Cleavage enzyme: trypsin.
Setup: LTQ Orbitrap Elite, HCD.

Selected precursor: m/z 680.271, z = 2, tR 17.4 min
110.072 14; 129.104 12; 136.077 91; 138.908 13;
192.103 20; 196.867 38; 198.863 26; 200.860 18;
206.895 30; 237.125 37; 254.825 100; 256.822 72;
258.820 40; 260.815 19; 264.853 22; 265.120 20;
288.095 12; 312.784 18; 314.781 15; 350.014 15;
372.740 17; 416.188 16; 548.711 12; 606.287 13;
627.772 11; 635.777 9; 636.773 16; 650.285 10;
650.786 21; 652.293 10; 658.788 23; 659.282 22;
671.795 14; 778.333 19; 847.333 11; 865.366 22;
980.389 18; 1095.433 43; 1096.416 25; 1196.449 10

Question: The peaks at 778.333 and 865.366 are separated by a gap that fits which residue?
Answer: The gap amounts to 87.033; the matching residue is serine (S) at residue mass 87.032.

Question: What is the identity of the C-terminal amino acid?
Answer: R, that is, arginine.

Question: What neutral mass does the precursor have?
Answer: Computed: 1358.527 Da. Method: (m/z − 1.00728) × 2.

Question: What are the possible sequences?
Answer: YTDDSGDSSEQR
Confidence: 99%

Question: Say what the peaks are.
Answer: imm(Y) 136.077, y(10) 1095.433, a(2) 237.125, y(8) 865.366, b(2) 265.120, y(7) 778.333, y(9) 980.389, y(5) 606.287, y(11) 1196.449

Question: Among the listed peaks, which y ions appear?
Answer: y5, y7, y8, y9, y10 and y11.